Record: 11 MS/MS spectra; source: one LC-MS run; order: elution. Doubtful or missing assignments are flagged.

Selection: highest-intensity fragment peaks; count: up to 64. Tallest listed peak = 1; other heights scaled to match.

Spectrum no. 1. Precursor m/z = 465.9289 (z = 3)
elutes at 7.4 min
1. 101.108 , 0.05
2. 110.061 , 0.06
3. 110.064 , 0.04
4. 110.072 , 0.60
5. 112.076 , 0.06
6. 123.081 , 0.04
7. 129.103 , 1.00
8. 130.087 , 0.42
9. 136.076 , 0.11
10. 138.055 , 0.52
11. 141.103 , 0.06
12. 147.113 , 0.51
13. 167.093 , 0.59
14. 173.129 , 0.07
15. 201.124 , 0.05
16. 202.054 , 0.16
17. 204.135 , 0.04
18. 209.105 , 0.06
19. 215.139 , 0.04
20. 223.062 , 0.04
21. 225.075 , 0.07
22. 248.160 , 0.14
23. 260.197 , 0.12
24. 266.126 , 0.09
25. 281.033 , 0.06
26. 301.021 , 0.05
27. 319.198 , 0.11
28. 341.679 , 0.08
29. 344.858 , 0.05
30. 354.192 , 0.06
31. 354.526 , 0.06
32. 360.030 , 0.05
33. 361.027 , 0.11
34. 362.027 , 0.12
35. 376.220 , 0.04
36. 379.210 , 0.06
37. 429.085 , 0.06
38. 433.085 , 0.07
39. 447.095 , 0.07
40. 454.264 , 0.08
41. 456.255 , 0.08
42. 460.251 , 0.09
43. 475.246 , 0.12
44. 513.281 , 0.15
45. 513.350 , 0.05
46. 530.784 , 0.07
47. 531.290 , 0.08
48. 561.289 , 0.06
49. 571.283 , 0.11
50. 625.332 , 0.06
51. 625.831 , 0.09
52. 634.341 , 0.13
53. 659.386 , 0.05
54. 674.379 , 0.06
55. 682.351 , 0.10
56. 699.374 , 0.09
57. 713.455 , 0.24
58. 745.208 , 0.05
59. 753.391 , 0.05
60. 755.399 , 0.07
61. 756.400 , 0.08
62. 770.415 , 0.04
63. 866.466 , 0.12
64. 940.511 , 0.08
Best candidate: KARVEDALH(cam)ATK (confidence 0.75)
Ions assigned: 147.113 (y1); 248.160 (y2); 319.198 (y3); 513.281 (y4); 634.341 (y11 2+); 699.374 (b6); 770.415 (b7); 625.332 (b11 2+); 129.103 (y1-H2O); 130.087 (y1-NH3); 625.831 (y11-NH3 2+); 682.351 (b6-NH3); 341.679 (b6-NH3 2+); 753.391 (b7-NH3); 866.466 (b8-NH3); 530.784 (b9-NH3 2+); 101.108 (a1); 460.251 (prec-NH3 3+); 379.210 (int(ALH(cam))); 456.255 (int(ARVE)); 110.072 (immonium H); 531.290 (b9-NH3 2+ isotope)

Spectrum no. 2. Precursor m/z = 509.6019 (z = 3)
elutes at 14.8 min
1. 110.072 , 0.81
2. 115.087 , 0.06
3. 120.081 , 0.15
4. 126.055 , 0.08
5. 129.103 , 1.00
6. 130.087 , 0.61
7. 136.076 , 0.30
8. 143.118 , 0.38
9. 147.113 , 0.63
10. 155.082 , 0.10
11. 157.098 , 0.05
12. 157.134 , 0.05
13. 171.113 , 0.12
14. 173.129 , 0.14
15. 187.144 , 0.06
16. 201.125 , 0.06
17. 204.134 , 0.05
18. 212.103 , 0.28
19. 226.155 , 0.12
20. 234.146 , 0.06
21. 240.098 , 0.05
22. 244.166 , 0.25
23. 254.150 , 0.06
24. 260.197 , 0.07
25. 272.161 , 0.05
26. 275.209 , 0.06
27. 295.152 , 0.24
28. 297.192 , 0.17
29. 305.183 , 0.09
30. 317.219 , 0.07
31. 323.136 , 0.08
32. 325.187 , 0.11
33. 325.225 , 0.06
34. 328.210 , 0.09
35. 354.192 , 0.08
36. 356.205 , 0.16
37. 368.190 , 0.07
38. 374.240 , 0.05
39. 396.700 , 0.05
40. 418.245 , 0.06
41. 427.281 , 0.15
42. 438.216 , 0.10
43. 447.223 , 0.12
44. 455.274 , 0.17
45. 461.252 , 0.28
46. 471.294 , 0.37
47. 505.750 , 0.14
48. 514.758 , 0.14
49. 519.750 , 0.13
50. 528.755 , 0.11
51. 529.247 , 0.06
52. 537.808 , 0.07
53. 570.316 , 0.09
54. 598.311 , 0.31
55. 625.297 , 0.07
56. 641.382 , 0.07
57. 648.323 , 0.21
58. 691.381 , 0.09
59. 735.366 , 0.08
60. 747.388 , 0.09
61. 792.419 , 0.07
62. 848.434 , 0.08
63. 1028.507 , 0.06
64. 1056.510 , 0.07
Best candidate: (fo)-LYRHHTGYPGGLK (confidence 0.85)
Precursor error: +3.2 ppm; Stretches of unproven order: L1-R3
Ions assigned: 147.113 (y1); 260.197 (y2); 317.219 (y3); 374.240 (y4); 471.294 (y5); 691.381 (y7); 792.419 (y8); 461.252 (b3); 598.311 (b4); 735.366 (b5); 368.190 (b5 2+); 447.223 (b7 2+); 1056.510 (b8); 528.755 (b8 2+); 129.103 (y1-H2O); 130.087 (y1-NH3); 438.216 (b7-H2O 2+); 519.750 (b8-H2O 2+); 625.297 (b11-H2O 2+); 570.316 (a4); 1028.507 (a8); 143.118 (int(GL-CO)); 155.082 (int(PG)); 171.113 (int(GL)); 212.103 (int(PGG)); 325.187 (int(PGGL)); 110.072 (immonium H); 136.076 (immonium Y)

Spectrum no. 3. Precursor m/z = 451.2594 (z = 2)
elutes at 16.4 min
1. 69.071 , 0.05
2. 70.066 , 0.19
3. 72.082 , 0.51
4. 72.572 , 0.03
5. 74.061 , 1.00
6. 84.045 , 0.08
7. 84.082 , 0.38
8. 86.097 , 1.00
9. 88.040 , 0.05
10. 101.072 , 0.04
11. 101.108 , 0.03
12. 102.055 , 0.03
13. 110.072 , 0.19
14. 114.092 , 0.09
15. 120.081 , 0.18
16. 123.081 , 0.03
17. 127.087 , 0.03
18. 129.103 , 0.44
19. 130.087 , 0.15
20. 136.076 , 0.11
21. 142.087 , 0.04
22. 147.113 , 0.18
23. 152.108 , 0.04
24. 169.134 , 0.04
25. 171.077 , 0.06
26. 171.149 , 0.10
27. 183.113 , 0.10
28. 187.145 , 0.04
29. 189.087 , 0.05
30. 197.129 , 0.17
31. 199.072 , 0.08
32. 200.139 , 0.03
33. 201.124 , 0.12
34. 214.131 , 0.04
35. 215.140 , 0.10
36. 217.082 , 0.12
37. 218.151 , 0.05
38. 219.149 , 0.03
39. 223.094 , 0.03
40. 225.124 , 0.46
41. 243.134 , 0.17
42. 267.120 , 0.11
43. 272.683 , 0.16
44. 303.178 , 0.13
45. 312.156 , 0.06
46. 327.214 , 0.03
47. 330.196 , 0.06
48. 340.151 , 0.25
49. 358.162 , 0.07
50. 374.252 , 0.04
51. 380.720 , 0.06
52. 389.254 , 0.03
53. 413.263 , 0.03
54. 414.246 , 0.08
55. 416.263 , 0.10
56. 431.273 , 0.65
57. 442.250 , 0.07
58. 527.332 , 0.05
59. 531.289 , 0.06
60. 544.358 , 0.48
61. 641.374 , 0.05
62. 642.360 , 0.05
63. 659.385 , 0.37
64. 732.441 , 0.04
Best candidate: (fo)-LTDLGRAK (confidence 0.90)
Precursor error: +1.5 ppm; Stretches of unproven order: none
Ions assigned: 147.113 (y1); 218.151 (y2); 374.252 (y3); 431.273 (y4); 544.358 (y5); 272.683 (y5 2+); 659.385 (y6); 330.196 (y6 2+); 380.720 (y7 2+); 142.087 (b1); 243.134 (b2); 358.162 (b3); 129.103 (y1-H2O); 130.087 (y1-NH3); 200.139 (y2-H2O); 201.124 (y2-NH3); 413.263 (y4-H2O); 414.246 (y4-NH3); 527.332 (y5-NH3); 641.374 (y6-H2O); 642.360 (y6-NH3); 225.124 (b2-H2O); 340.151 (b3-H2O); 114.092 (a1); 215.140 (a2); 442.250 (prec-H2O 2+); 189.087 (int(TD-CO)); 199.072 (int(TD-H2O)); 214.131 (int(GR)); 217.082 (int(TD)); 327.214 (int(LGR)); 74.061 (immonium T); 84.082 (immonium K-NH3); 86.097 (immonium L/I); 88.040 (immonium D); 101.108 (immonium K)

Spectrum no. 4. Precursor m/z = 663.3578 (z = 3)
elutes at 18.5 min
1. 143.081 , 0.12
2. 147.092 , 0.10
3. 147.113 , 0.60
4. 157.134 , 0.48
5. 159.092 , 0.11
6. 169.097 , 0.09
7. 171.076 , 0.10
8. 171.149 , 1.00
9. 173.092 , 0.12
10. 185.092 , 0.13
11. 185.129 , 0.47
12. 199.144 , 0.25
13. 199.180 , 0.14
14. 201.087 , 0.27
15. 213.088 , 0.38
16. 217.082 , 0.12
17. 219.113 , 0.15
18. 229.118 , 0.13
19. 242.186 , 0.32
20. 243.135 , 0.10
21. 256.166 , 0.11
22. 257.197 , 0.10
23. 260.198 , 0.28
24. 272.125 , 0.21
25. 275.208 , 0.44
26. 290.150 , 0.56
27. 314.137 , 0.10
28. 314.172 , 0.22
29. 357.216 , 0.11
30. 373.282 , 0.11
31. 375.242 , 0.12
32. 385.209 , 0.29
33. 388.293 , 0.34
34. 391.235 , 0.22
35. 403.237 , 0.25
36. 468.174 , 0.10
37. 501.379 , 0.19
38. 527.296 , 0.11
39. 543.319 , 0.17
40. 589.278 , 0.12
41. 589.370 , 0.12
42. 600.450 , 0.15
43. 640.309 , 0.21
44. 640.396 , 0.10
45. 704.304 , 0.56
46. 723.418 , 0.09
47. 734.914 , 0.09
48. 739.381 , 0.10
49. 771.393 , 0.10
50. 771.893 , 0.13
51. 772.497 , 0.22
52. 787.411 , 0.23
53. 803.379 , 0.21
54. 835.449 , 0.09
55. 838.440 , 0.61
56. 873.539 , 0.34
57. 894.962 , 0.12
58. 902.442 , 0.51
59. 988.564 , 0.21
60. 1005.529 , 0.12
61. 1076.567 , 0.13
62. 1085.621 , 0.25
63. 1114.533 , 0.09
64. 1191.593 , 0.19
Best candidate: VVGRDLM(ox)DPDTGDVILKK selected as M+1 (confidence 0.99)
Stretches of unproven order: R4-D5, L6-M7, G12-D13
Ions assigned: 147.113 (y1); 275.208 (y2); 388.293 (y3); 501.379 (y4); 600.450 (y5); 772.497 (y7); 873.539 (y8); 988.564 (y9); 1085.621 (y10); 543.319 (y10 2+); 894.962 (y16 2+); 199.144 (b2); 256.166 (b3); 527.296 (b5); 787.411 (b7); 902.442 (b8); 1114.533 (b10); 257.197 (y2-H2O); 723.418 (b7-CH4SO); 385.209 (b7-H2O 2+); 838.440 (b8-CH4SO); 171.149 (a2); 272.125 (int(GDV)); 314.137 (int(PDT))

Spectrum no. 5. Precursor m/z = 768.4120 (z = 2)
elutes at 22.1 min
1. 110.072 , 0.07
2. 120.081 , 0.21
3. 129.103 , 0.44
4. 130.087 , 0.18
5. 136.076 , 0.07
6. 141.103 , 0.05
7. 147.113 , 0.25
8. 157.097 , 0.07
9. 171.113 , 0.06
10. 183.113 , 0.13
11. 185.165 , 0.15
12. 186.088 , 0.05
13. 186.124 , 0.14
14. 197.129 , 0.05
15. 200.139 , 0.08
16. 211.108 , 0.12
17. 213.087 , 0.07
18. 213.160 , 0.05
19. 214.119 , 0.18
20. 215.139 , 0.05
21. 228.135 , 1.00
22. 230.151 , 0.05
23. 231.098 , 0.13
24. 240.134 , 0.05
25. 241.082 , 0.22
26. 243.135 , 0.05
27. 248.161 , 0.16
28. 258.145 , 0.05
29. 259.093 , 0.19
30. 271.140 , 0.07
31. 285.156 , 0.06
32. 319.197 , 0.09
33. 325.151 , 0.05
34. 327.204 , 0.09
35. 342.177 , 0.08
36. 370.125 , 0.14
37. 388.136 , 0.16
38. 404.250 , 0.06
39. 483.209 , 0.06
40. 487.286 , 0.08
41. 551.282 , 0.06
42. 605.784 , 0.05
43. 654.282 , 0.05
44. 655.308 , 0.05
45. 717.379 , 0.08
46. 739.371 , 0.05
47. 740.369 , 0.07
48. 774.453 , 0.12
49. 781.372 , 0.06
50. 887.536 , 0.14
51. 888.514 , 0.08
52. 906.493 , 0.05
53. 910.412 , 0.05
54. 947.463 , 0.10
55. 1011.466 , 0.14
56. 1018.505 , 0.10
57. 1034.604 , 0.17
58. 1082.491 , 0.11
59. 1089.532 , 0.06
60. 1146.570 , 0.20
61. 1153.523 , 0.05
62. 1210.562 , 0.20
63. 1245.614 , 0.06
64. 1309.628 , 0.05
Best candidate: EEEIFLGREIATK selected as M+1 (confidence 0.99)
Stretches of unproven order: G7-I10
Ions assigned: 147.113 (y1); 248.161 (y2); 319.197 (y3); 774.453 (y7); 887.536 (y8); 1034.604 (y9); 259.093 (b2); 388.136 (b3); 129.103 (y1-H2O); 130.087 (y1-NH3); 230.151 (y2-H2O); 241.082 (b2-H2O); 370.125 (b3-H2O); 483.209 (b4-H2O); 231.098 (a2); 120.081 (immonium F)

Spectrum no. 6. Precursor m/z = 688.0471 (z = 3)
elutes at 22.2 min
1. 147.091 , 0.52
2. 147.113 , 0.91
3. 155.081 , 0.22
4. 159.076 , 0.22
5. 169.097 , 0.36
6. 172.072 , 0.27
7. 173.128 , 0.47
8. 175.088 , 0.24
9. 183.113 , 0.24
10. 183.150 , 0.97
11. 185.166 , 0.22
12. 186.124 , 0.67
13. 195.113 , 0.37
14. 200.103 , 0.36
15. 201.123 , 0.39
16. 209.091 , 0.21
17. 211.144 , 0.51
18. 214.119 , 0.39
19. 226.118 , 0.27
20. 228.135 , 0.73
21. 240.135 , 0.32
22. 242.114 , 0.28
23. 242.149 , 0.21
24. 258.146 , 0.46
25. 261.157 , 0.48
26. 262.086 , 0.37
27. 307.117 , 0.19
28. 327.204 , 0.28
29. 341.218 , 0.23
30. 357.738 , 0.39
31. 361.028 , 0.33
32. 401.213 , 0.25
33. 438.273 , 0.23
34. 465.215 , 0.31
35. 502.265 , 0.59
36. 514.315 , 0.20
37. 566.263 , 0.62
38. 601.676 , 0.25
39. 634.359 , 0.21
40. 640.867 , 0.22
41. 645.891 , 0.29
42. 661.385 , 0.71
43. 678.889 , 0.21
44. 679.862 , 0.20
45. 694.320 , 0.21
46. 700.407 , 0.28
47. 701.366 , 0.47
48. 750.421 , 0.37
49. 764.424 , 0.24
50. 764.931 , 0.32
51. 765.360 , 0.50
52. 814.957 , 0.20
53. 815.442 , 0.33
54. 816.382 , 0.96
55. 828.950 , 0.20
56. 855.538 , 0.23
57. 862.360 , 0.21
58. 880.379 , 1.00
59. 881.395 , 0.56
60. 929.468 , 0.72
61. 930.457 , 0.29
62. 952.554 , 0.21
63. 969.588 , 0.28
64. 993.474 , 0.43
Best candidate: KFKQPILNVLDAQTGM(ox)NK selected as M+1 (confidence 0.99)
Stretches of unproven order: K1-L7, G15-M16
Ions assigned: 147.113 (y1); 261.157 (y2); 465.215 (y4); 566.263 (y5); 694.320 (y6); 765.360 (y7); 880.379 (y8); 993.474 (y9); 855.538 (b7); 969.588 (b8); 401.213 (y4-CH4SO); 502.265 (y5-CH4SO); 816.382 (y8-CH4SO); 929.468 (y9-CH4SO); 514.315 (b4-H2O); 952.554 (b8-NH3); 327.204 (int(LNV)); 341.218 (int(ILN)); 438.273 (int(PILN))

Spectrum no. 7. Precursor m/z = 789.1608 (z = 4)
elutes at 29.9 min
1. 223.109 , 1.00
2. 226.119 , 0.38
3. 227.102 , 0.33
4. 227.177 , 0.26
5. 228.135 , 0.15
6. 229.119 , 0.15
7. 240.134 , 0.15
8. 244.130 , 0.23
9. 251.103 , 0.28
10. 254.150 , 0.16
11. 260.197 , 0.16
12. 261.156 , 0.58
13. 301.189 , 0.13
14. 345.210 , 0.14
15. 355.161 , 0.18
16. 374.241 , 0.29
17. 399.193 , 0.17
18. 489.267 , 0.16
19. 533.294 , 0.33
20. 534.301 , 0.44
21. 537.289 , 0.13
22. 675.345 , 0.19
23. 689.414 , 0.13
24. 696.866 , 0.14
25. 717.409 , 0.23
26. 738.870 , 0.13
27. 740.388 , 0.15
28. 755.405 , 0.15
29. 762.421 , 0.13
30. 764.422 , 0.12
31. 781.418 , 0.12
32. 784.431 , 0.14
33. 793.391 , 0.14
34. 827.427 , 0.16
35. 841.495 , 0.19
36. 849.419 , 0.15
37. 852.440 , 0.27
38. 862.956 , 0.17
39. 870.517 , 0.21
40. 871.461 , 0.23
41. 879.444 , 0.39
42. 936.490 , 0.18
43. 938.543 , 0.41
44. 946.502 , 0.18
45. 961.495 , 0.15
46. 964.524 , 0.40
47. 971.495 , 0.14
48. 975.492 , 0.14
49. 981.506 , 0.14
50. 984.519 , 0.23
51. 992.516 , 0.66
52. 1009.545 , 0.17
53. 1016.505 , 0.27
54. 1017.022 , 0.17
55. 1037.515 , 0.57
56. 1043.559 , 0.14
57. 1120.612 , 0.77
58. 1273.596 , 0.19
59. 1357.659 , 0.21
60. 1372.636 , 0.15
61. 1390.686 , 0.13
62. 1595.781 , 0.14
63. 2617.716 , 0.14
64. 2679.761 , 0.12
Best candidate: SYSGRIQSLKPEQIERLGGMM(ox)VWDLNK selected as M+2 (confidence 0.50); alternatively SYSGRIQSLKPEQIERLGGM(ox)MVWDLNK selected as M+2 (confidence 0.40)
Positional isomers that this scan does not fully resolve.
Ions assigned (first sequence): 261.156 (y2); 374.241 (y3); 489.267 (y4); 675.345 (y5); 1016.505 (y17 2+); 251.103 (b2); 992.516 (b9); 1120.612 (b10); 244.130 (y2-NH3); 975.492 (b9-NH3); 223.109 (a2); 964.524 (a9); 228.135 (int(LGG)); 355.161 (int(PEQ))

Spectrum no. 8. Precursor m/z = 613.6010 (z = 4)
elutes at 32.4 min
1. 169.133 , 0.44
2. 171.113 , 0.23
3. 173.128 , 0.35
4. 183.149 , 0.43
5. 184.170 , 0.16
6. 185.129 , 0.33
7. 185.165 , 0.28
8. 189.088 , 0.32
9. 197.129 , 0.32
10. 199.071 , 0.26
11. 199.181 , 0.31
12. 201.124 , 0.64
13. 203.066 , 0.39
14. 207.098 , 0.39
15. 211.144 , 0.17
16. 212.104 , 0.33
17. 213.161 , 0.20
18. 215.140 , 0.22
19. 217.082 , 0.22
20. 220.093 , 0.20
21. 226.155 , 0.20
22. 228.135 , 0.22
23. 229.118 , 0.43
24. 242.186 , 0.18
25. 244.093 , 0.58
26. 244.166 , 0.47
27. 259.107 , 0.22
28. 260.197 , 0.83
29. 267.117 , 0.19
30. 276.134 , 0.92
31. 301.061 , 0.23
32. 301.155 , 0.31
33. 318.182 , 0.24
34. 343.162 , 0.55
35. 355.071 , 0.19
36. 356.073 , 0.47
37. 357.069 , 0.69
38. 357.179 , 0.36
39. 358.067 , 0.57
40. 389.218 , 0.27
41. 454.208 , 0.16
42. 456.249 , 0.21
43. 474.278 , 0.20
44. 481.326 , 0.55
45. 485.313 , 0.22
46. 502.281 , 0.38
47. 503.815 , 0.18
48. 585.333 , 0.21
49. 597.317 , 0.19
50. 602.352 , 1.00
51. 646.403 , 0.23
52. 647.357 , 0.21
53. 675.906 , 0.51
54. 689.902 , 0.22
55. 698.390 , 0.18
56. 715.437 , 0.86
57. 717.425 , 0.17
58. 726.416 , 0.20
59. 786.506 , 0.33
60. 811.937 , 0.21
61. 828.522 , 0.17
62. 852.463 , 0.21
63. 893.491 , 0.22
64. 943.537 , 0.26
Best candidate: FQIAHKPVIAVSDTDLINEVLK selected as M+1 (confidence 0.90)
Stretches of unproven order: F1-Q2, A4-H5, K6-T14, N18-V20, L21-K22
Ions assigned: 260.197 (y2); 602.352 (y5); 715.437 (y6); 828.522 (y7); 943.537 (y8); 276.134 (b2); 389.218 (b3); 597.317 (b5); 811.937 (b15 2+); 242.186 (y2-H2O); 585.333 (y5-NH3); 259.107 (b2-NH3); 343.162 (int(NEV)); 357.179 (int(INE)); 456.249 (int(DLIN))

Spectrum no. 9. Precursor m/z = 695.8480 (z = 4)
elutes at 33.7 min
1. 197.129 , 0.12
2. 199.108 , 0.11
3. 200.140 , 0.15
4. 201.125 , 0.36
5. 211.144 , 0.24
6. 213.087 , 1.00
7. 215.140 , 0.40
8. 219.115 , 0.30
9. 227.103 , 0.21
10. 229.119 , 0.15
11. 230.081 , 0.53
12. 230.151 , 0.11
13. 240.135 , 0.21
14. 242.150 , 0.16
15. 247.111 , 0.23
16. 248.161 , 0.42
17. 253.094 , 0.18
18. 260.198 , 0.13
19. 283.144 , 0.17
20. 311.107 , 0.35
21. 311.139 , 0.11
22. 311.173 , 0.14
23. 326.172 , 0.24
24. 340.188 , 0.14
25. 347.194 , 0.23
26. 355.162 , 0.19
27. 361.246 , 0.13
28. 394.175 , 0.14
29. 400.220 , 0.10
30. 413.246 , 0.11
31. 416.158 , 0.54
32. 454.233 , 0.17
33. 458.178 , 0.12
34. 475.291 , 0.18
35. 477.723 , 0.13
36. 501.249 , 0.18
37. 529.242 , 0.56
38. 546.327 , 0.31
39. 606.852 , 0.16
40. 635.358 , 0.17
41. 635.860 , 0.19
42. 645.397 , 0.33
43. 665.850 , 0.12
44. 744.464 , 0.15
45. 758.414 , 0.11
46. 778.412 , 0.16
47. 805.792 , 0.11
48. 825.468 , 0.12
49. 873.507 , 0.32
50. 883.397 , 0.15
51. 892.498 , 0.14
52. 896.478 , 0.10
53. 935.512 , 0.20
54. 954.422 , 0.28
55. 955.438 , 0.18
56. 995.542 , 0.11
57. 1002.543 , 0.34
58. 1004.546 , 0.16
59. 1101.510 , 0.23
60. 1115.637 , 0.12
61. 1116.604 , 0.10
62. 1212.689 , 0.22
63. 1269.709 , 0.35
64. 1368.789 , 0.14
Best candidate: YDHLPEQAFYM(ox)VGPIEEVVAKAEK selected as M+1 (confidence 0.99)
Stretches of unproven order: Y1-H3, P5-Q7, A22-K24
Ions assigned: 347.194 (y3); 475.291 (y4); 546.327 (y5); 645.397 (y6); 744.464 (y7); 873.507 (y8); 1002.543 (y9); 1115.637 (y10); 1212.689 (y11); 606.852 (y11 2+); 1269.709 (y12); 635.358 (y12 2+); 1368.789 (y13); 758.414 (y14 2+); 416.158 (b3); 529.242 (b4); 883.397 (b7); 477.723 (b8 2+); 1101.510 (b9); 501.249 (a4); 340.188 (int(LPE)); 355.162 (int(PEQ)); 400.220 (int(AKAE)); 458.178 (int(FYM(ox))); 635.860 (y12 2+ isotope)

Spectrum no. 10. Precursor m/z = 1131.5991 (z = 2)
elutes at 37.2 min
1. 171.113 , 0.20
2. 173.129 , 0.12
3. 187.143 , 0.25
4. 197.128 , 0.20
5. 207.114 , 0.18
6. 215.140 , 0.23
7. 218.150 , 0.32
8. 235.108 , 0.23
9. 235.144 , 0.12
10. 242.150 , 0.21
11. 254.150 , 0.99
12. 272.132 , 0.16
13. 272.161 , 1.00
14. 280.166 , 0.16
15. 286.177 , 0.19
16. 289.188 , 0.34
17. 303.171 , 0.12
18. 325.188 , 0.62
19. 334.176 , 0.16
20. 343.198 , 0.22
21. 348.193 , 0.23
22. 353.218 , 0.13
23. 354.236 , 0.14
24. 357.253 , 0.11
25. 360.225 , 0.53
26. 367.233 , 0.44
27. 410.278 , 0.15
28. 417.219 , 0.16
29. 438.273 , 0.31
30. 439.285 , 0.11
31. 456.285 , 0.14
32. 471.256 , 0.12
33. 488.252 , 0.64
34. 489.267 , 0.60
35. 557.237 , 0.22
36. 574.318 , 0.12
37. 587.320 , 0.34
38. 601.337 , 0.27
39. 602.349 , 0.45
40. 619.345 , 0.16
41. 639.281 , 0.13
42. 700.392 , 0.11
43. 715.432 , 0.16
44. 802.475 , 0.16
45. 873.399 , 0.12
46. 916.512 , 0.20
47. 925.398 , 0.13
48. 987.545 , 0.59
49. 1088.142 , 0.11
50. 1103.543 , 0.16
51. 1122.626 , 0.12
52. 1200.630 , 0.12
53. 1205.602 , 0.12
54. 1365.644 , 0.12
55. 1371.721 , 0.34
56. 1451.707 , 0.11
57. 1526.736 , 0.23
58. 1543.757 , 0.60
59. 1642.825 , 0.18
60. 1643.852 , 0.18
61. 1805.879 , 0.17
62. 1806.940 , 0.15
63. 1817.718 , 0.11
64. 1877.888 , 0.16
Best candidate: GLTIAYVGDGNNVANSLIEAAAK selected as M+1 (confidence 0.99)
Stretches of unproven order: G1-L2, I4-A5, G8-D9, G10-V13, A22-K23
Ions assigned: 218.150 (y2); 289.188 (y3); 360.225 (y4); 489.267 (y5); 602.349 (y6); 715.432 (y7); 802.475 (y8); 916.512 (y9); 987.545 (y10); 1371.721 (y14); 1543.757 (y16); 1642.825 (y17); 1805.879 (y18); 171.113 (b2); 272.161 (b3); 456.285 (b5); 619.345 (b6); 343.198 (y4-NH3); 471.256 (y5-H2O); 1526.736 (y16-NH3); 254.150 (b3-H2O); 367.233 (b4-H2O); 438.273 (b5-H2O); 601.337 (b6-H2O); 700.392 (b7-H2O); 187.143 (int(LT-CO)); 197.128 (int(LT-H2O)); 207.114 (int(AY-CO)); 215.140 (int(LT)); 235.108 (int(AY)); 286.177 (int(TIA)); 334.176 (int(AYV)); 348.193 (int(IAY))

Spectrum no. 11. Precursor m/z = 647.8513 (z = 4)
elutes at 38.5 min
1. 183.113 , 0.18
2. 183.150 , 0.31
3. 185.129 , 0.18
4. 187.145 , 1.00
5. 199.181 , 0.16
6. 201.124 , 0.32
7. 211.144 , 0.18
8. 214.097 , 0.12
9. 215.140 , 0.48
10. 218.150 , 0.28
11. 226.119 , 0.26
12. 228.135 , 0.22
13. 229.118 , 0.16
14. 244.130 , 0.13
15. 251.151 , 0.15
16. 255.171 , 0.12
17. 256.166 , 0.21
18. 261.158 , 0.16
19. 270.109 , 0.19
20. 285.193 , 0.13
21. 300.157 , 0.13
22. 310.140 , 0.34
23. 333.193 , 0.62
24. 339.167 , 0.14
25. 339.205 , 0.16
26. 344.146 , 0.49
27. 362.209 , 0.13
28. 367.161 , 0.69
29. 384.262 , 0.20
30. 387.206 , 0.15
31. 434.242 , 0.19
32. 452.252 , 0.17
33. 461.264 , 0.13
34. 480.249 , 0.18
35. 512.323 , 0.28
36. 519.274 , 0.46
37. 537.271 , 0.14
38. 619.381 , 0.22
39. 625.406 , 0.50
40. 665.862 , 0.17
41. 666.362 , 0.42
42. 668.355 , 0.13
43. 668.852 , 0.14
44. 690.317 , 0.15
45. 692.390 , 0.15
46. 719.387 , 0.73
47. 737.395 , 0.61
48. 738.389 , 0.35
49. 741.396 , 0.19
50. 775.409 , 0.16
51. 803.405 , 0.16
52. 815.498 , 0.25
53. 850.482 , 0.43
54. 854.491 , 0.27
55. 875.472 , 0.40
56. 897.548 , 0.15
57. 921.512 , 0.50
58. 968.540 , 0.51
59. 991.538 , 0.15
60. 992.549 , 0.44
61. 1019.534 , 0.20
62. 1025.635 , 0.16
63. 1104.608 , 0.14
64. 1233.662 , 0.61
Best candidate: TLFLEHLHLEPPDGLGVSLWWK selected as M+1 (confidence 0.99)
Stretches of unproven order: T1-L2, L4-H6, P12-L15, G16-V17, S18-L19, W21-K22
Ions assigned: 333.193 (y2); 519.274 (y3); 719.387 (y5); 875.472 (y7); 215.140 (b2); 362.209 (b3); 741.396 (b6); 854.491 (b7); 991.538 (b8); 1104.608 (b9); 1233.662 (b10); 665.862 (b11 2+); 668.852 (y12-H2O 2+); 187.145 (a2); 226.119 (int(GVS-H2O)); 228.135 (int(GLG)); 244.130 (int(GVS)); 270.109 (int(PDG)); 310.140 (int(PPD)); 367.161 (int(PPDG)); 387.206 (int(SLW)); 480.249 (int(PPDGL)); 537.271 (int(PPDGLG)); 666.362 (b11 2+ isotope); 992.549 (b8 isotope)

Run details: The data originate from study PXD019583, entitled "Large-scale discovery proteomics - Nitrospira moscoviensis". The sample was sourced from Nitrospira moscoviensis. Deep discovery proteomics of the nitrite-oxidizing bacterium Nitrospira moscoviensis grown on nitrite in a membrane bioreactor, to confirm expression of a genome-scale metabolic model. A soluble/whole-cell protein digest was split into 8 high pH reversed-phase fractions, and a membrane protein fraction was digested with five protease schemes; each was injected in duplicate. The proteins were cleaved with trypsin. Instrument for these spectra: Q Exactive.